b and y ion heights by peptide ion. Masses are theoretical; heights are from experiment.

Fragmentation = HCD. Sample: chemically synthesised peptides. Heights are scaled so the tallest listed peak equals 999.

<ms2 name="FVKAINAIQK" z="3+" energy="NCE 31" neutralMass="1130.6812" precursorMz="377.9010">
<ms2>
  <ion mz="147.113" intensity="999" label="y1"/>
  <ion mz="230.150" intensity="50" label="y4++"/>
  <ion mz="247.144" intensity="120" label="b2"/>
  <ion mz="275.171" intensity="420" label="y2"/>
  <ion mz="375.239" intensity="60" label="b3"/>
  <ion mz="388.255" intensity="290" label="y3"/>
  <ion mz="443.279" intensity="260" label="y8++"/>
  <ion mz="446.276" intensity="290" label="b4"/>
  <ion mz="459.293" intensity="360" label="y4"/>
  <ion mz="492.814" intensity="110" label="y9++"/>
  <ion mz="559.360" intensity="70" label="b5"/>
  <ion mz="573.336" intensity="210" label="y5"/>
  <ion mz="673.403" intensity="60" label="b6"/>
  <ion mz="686.420" intensity="110" label="y6"/>
  <ion mz="744.440" intensity="70" label="b7"/>
  <ion mz="757.457" intensity="390" label="y7"/>
</ms2>
</ms2>

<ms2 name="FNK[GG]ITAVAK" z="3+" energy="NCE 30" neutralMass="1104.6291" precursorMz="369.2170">
<ms2>
  <ion mz="147.113" intensity="460" label="y1"/>
  <ion mz="159.113" intensity="20" label="y3++"/>
  <ion mz="194.631" intensity="10" label="y4++"/>
  <ion mz="218.150" intensity="999" label="y2"/>
  <ion mz="245.155" intensity="40" label="y5++"/>
  <ion mz="252.632" intensity="110" label="b3++"/>
  <ion mz="262.119" intensity="270" label="b2"/>
  <ion mz="317.218" intensity="450" label="y3"/>
  <ion mz="388.255" intensity="549" label="y4"/>
  <ion mz="422.766" intensity="40" label="y7++"/>
  <ion mz="489.303" intensity="799" label="y5"/>
  <ion mz="504.257" intensity="470" label="b3"/>
  <ion mz="602.387" intensity="190" label="y6"/>
  <ion mz="617.341" intensity="40" label="b4"/>
  <ion mz="789.425" intensity="10" label="b6"/>
</ms2>
</ms2>

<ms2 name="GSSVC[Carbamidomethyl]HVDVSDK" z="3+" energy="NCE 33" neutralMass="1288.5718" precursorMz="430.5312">
<ms2>
  <ion mz="145.061" intensity="340" label="b2"/>
  <ion mz="147.113" intensity="420" label="y1"/>
  <ion mz="262.140" intensity="290" label="y2"/>
  <ion mz="331.161" intensity="60" label="b4"/>
  <ion mz="349.172" intensity="410" label="y3"/>
  <ion mz="400.201" intensity="370" label="y7++"/>
  <ion mz="448.240" intensity="360" label="y4"/>
  <ion mz="471.211" intensity="170" label="b9++"/>
  <ion mz="480.216" intensity="999" label="y8++"/>
  <ion mz="529.750" intensity="200" label="y9++"/>
  <ion mz="563.267" intensity="490" label="y5"/>
  <ion mz="573.266" intensity="270" label="y10++"/>
  <ion mz="662.336" intensity="440" label="y6"/>
  <ion mz="799.394" intensity="310" label="y7"/>
  <ion mz="941.415" intensity="20" label="b9"/>
  <ion mz="959.425" intensity="180" label="y8"/>
</ms2>
</ms2>

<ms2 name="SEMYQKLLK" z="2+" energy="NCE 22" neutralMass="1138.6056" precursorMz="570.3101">
<ms2>
  <ion mz="147.113" intensity="330" label="y1"/>
  <ion mz="217.082" intensity="629" label="b2"/>
  <ion mz="260.197" intensity="160" label="y2"/>
  <ion mz="348.122" intensity="190" label="b3"/>
  <ion mz="373.281" intensity="90" label="y3"/>
  <ion mz="396.753" intensity="30" label="y6++"/>
  <ion mz="440.715" intensity="20" label="b7++"/>
  <ion mz="462.273" intensity="999" label="y7++"/>
  <ion mz="497.257" intensity="10" label="b8++"/>
  <ion mz="501.376" intensity="90" label="y4"/>
  <ion mz="511.186" intensity="50" label="b4"/>
  <ion mz="526.794" intensity="120" label="y8++"/>
  <ion mz="629.434" intensity="180" label="y5"/>
  <ion mz="639.244" intensity="50" label="b5"/>
  <ion mz="767.339" intensity="30" label="b6"/>
  <ion mz="792.498" intensity="320" label="y6"/>
  <ion mz="880.423" intensity="140" label="b7"/>
  <ion mz="923.538" intensity="390" label="y7"/>
  <ion mz="993.507" intensity="240" label="b8"/>
</ms2>
</ms2>